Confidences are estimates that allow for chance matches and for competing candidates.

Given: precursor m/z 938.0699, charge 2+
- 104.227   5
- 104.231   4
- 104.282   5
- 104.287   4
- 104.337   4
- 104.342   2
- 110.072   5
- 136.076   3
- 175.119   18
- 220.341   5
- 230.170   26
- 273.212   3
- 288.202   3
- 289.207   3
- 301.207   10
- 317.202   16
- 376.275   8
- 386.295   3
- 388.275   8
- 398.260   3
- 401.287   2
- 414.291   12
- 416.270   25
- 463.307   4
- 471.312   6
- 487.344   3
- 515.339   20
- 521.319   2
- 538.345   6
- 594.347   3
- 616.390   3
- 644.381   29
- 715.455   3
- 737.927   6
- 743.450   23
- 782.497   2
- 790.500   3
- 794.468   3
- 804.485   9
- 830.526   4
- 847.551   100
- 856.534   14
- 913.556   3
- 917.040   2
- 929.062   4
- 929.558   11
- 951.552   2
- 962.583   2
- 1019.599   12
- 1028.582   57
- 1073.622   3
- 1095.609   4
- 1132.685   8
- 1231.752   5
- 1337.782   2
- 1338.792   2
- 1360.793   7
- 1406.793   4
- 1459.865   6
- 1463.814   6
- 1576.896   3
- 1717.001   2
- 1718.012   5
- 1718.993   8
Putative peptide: (tmt)-SVVEVIGDPLVHLIR
Probability correct: 0.99
Monoisotopic mass: 1874.1192 Da
Error: +3.2 ppm
Matched intensity: 77%
Cleavages seen: 12 of 14
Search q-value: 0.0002
Protein match: Chemotaxis protein CheA (E8L03_05850, A0ABX6ND03)
Protein positions: 705-719
Order not shown by the fragments: P9-V11
Ions assigned:
- 104.227   5 "unknown"
- 104.231   4 "unknown"
- 104.282   5 "unknown"
- 104.287   4 "unknown"
- 104.337   4 "unknown"
- 104.342   2 "unknown"
- 110.072   5 "imm H"
- 136.076   3 "unknown"
- 175.119   18 "y1"
- 220.341   5 "unknown"
- 230.170   26 "intact tag"
- 273.212   3 "unknown"
- 288.202   3 "y2"
- 289.207   3 "a1"
- 301.207   10 "unknown"
- 317.202   16 "b1"
- 376.275   8 "unknown"
- 386.295   3 "unknown"
- 388.275   8 "a2"
- 398.260   3 "b2-H2O"
- 401.287   2 "y3"
- 414.291   12 "unknown"
- 416.270   25 "b2"
- 463.307   4 "unknown"
- 471.312   6 "unknown"
- 487.344   3 "a3"
- 515.339   20 "b3"
- 521.319   2 "y4-NH3"
- 538.345   6 "y4"
- 594.347   3 "unknown"
- 616.390   3 "a4"
- 644.381   29 "b4"
- 715.455   3 "a5"
- 737.927   6 "b12^2"
- 743.450   23 "b5"
- 782.497   2 "unknown"
- 790.500   3 "unknown"
- 794.468   3 "b13^2"
- 804.485   9 "unknown"
- 830.526   4 "y7-NH3"
- 847.551   100 "y7"
- 856.534   14 "b6"
- 913.556   3 "b7"
- 917.040   2 "unknown"
- 929.062   4 "parent-H2O^2"
- 929.558   11 "parent-NH3^2"
- 951.552   2 "unknown"
- 962.583   2 "y8"
- 1019.599   12 "y9"
- 1028.582   57 "b8"
- 1073.622   3 "unknown"
- 1095.609   4 "unknown"
- 1132.685   8 "y10"
- 1231.752   5 "y11"
- 1337.782   2 "b11"
- 1338.792   2 "b11+i"
- 1360.793   7 "y12"
- 1406.793   4 "unknown"
- 1459.865   6 "y13"
- 1463.814   6 "unknown"
- 1576.896   3 "unknown"
- 1717.001   2 "unknown"
- 1718.012   5 "unknown"
- 1718.993   8 "unknown"

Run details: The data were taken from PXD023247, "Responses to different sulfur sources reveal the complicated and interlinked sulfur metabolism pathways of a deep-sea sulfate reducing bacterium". In terms of species, the sample is from Oceanidesulfovibrio marinus. Experimental condition: run type: fraction series; strain: CS1; material: cells. The protein sample was treated with trypsin for digestion. The peptide ions were fragmented by HCD; the mass spectrometer was Q Exactive Plus.